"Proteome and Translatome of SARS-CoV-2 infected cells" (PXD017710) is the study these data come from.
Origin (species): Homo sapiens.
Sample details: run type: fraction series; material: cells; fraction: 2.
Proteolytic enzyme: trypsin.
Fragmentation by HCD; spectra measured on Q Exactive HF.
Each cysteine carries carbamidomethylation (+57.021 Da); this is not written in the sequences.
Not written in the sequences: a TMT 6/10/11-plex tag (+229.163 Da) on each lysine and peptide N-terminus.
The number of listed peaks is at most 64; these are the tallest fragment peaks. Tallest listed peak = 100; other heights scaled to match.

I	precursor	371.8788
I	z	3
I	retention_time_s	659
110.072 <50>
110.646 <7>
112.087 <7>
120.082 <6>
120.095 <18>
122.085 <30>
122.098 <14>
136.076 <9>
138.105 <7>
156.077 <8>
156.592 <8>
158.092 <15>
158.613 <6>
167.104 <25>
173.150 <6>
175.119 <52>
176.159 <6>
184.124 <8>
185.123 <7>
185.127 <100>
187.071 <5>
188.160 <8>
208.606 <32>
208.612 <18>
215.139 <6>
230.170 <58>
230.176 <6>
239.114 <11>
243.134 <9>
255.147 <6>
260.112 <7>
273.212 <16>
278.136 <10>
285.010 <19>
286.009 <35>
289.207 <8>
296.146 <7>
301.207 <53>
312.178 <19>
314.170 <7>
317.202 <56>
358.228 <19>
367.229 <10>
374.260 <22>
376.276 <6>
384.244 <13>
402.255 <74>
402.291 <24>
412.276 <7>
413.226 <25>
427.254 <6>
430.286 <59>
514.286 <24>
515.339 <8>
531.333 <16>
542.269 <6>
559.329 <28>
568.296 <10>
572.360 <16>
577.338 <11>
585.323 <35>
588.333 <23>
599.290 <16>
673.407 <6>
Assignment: ATLGETHR
Estimated probability: 0.99
Alternatives: none
PTMs: only the fixed ones
Theoretical neutral mass: 1112.6141 Da
Explained intensity: 37%
Protein match: Lysosomal acid glucosylceramidase (GBA1, P04062)
Protein's organism: Homo sapiens
Stretches of unproven order: none
Fragment assignments: immonium H 110.072 | immonium R-NH3 112.087 | y(2)++ 156.592 | y(1)-NH3+ 158.092 | y(1)+ 175.119 | tag ion 230.170 | a(1)+ 273.212 | b(1)+ 301.207 | y(2)+ 312.178 | a(2)+ 374.260 | b(2)-H2O+ 384.244 | b(2)+ 402.255 | y(3)+ 413.226 | b(3)+ 515.339 | y(4)+ 542.269 | b(4)+ 572.360 | y(5)+ 599.290